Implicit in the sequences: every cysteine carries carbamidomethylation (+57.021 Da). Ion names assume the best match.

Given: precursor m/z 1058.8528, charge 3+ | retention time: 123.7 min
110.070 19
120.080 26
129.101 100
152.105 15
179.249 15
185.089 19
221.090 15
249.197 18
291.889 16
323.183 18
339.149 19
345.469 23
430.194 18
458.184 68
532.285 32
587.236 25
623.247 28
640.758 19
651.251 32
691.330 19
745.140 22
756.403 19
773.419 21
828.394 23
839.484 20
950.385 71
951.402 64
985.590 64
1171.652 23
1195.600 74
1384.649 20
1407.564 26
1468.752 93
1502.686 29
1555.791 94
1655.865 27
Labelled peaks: 532.285 (y4), 323.183 (y5^2 +I), 773.419 (y6 +Q), 985.590 (y8 +VI), 1171.652 (y10 +GE), 1468.752 (y13 +PAE), 1555.791 (y14 +S), 651.251 (b6), 950.385 (b9 +AVE), 1407.564 (b14), 129.101 (y1-H2O), 756.403 (y6-NH3), 623.247 (a6), 185.089 (PS internal), 458.184 (PSSGE internal), 110.070 (H immonium), 120.080 (F immonium)
Assignment: M(ox)M(ox)GEGIAVEPSSGEIVSPAEGEVIQIFHTK (0.90)
Chemical formula: C137H220N34O48S2
Calculated monoisotopic mass: 3173.5261 Da
Matched intensity: 61%
Cleavages seen: 10 of 29
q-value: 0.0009

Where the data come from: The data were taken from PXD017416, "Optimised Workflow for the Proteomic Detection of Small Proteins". The material is from Bacillus subtilis subsp. subtilis str. 168. The sample: strain: 168 trp+; material: cells (intracellular proteins); extract: Lys-C digest; method: Q Exactive, HCD. Fragmentation = HCD.